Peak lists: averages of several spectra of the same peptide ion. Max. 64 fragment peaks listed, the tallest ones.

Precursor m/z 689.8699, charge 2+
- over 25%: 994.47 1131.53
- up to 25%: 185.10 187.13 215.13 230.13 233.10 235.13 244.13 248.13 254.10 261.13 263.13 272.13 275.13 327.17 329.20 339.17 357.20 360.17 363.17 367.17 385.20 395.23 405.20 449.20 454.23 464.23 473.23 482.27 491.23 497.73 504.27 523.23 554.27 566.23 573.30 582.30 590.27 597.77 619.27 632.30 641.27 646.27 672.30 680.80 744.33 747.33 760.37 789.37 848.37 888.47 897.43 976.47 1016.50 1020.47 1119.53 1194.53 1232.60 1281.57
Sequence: PSSLPHAVVQDTK 99%
Mods: none
Bond coverage: 11 of 12
Protein: Cytochrome P450 2C23 (Cyp2c23, P24470)
Protein positions: 367-379
Stretches of unproven order: A7-V8
Identified fragments: y2 at 248.13, y3 at 363.17, y4 at 491.23, y5 at 590.27, y7 at 760.37, y8 at 897.43, y8(2+) at 449.20, y9 at 994.47, y9(2+) at 497.73, y11 at 1194.53, y11(2+) at 597.77, y12 at 1281.57, y12(2+) at 641.27, b2 at 185.10, b3 at 272.13, b4 at 385.20, b5 at 482.27, b6 at 619.27, b8 at 789.37, b9 at 888.47, b10 at 1016.50, b11 at 1131.53, b11(2+) at 566.23, b12 at 1232.60, y2-18 at 230.13, y4-18 at 473.23, y5-17 at 573.30, y9-18 at 976.47, y12-18(2+) at 632.30, b3-18 at 254.10, b4-18 at 367.17, b5-18 at 464.23, a3 at 244.13, a4 at 357.20, parent-18(2+) at 680.80

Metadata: Material from Rattus norvegicus was analysed. Fragmentation by CID. Fragments were measured at unit resolution, so match them within 0.5 m/z.